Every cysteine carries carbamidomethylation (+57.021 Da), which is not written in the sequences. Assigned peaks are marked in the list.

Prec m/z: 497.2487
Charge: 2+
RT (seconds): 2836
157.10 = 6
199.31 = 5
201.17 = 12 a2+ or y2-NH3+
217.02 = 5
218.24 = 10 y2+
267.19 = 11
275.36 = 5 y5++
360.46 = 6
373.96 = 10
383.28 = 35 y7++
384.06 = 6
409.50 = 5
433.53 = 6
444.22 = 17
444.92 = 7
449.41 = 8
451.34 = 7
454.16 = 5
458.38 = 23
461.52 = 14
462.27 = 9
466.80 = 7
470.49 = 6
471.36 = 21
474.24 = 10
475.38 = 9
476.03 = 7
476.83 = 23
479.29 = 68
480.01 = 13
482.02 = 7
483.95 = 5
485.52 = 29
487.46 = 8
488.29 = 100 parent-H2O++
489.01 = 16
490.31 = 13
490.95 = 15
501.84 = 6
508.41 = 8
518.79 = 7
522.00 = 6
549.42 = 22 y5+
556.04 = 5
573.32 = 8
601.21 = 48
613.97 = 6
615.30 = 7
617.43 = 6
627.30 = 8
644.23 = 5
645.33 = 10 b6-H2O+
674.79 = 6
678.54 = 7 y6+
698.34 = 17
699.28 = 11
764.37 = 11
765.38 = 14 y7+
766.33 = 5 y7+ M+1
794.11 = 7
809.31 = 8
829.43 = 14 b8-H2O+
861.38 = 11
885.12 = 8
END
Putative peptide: EVSESMLAK 95%
Modified residues: none; Error: -2.0 ppm; Matched intensity: 28%; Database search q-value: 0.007; From protein: Bifunctional protein FolD (folD, A0AAC9QSF5); Observed mass: 992.483 Da; Order taken from the database: E1-V2, S5-L7, A8-K9

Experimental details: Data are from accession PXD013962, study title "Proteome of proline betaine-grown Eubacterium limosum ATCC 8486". The sample material stems from Eubacterium limosum. Enzyme used for proteolysis: trypsin. Instrument for these spectra: Orbitrap Fusion. The fragment scans are low resolution (about ±0.5 m/z).